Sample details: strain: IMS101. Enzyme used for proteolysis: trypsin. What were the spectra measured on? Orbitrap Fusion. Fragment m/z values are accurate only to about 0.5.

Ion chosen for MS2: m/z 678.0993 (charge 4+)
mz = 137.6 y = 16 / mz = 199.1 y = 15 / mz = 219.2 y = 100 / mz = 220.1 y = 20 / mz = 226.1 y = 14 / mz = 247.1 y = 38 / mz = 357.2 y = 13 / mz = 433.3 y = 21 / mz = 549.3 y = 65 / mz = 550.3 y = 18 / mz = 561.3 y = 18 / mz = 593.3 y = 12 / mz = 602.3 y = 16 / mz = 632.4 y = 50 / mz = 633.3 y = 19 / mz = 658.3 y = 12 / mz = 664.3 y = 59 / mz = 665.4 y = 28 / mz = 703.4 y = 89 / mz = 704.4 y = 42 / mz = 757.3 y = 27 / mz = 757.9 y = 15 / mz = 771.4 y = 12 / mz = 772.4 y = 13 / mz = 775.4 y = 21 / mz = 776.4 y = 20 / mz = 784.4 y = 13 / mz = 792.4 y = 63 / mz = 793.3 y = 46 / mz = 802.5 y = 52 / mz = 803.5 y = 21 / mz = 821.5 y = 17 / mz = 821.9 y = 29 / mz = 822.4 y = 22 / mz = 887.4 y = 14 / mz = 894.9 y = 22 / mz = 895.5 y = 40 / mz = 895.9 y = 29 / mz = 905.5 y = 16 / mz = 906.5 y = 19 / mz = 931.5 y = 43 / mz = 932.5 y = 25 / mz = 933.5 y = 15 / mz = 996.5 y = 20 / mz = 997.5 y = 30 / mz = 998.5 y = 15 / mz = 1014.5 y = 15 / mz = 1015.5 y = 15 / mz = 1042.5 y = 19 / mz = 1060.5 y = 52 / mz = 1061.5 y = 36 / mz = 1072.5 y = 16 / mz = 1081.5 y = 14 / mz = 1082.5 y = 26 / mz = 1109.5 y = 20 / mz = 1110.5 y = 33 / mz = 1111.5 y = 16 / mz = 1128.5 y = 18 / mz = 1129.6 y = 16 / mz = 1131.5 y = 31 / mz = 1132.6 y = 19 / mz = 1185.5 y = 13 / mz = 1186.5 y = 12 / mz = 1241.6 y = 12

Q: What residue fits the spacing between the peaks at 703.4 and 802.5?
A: Gap of 99.1 observed, consistent with residue mass 99.1 for valine (V).

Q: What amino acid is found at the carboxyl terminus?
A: K = lysine.

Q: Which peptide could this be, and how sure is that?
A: FVLGEGLEKQESNFAEEVAAQTGKK
Confidence: 99%

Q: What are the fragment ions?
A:
219.2: a2+
247.1: b2+
433.3: y4+
561.3: y5+
632.4: y6+
633.3: y6+ isotope
703.4: y7+
704.4: y7+ isotope
784.4: y8-H2O+
802.5: y8+
803.5: y8+ isotope
821.9: y23+++
931.5: y9+
932.5: y9+ isotope
997.5: y18++
1042.5: y10-H2O+
1060.5: y10+
1061.5: y10+ isotope
1082.5: y20++
1131.5: y11+
1132.6: y11+ isotope

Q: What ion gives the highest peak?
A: The annotation at m/z 219.2 is a2+, which stands for the first 2 residues (FV), charge 1+, minus CO.